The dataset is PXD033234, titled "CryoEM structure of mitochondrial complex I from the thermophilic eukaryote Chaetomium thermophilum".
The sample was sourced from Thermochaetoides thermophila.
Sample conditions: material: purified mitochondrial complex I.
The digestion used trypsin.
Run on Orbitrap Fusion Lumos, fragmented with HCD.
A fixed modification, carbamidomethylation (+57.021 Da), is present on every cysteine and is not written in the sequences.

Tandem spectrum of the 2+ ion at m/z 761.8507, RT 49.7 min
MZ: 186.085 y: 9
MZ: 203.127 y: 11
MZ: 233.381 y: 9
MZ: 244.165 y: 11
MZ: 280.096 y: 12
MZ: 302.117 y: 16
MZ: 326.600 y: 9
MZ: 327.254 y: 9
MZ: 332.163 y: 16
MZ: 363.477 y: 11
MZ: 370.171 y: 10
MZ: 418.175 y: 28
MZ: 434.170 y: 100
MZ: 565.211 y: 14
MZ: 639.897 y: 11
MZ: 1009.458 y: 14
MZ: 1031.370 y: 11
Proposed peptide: SMIVDAVELMPGM(+15.99)N (prob. 0.85)
Modifications: oxidation on M13
Elemental formula: C63H107N15O22S3
Calculated mass: 1521.6877 Da
Mass error: -0.6 ppm
Matched intensity: 56%
Organism: Chaetomium thermophilum
Neutral mass: 1521.687 Da
Assignments:
m/z 434.170: y4
m/z 332.163: b3
m/z 302.117: internal-PGM(+15.99)
m/z 565.211: y5
m/z 280.096: y2
m/z 370.171: y4-CH4SO